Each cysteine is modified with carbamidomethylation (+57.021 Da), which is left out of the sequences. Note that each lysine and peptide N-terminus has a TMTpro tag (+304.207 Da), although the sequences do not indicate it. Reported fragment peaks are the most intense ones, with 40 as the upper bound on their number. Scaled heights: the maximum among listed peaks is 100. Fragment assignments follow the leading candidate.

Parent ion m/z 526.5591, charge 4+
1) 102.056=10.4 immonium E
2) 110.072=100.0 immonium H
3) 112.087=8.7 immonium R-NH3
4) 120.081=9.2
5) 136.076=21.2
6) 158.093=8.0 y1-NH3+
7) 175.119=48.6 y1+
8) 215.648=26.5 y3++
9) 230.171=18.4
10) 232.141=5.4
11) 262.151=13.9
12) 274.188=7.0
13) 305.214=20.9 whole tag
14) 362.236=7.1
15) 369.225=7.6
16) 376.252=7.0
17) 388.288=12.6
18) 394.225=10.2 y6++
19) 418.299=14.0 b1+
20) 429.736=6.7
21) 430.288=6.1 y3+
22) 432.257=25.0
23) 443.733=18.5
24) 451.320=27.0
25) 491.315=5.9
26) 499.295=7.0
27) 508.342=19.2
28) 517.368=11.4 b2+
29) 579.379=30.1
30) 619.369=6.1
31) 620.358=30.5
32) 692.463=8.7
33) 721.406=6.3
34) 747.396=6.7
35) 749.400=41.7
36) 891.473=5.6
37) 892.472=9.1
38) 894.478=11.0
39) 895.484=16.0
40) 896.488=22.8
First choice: LVHKDDIEDVRR (prob. 0.90)
PTMs: only the fixed ones; Chemical formula: C79[13C]14H157N23[15N]4O27; Precursor mass error: -1.0 ppm; Explained intensity: 39%; Bonds covered: 5 of 11; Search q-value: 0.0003; Measured neutral mass: 2102.207 Da
Apparently also in the isolation window: SVEEHLAGK/3 at m/z 526.64, with y1+ 451.320, b2+ 491.315, y2+ 508.342, y3+ 579.379, b3+ 620.358, y4+ 692.463, b4+ 749.400

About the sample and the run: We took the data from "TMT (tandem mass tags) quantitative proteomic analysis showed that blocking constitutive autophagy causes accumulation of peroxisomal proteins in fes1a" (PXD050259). The sample analysed here came from Arabidopsis thaliana. Recorded for this sample: material: seedlings; medium: MS solid medium. Proteolytic enzyme: trypsin. Which instrument and fragmentation? Q Exactive HF and HCD.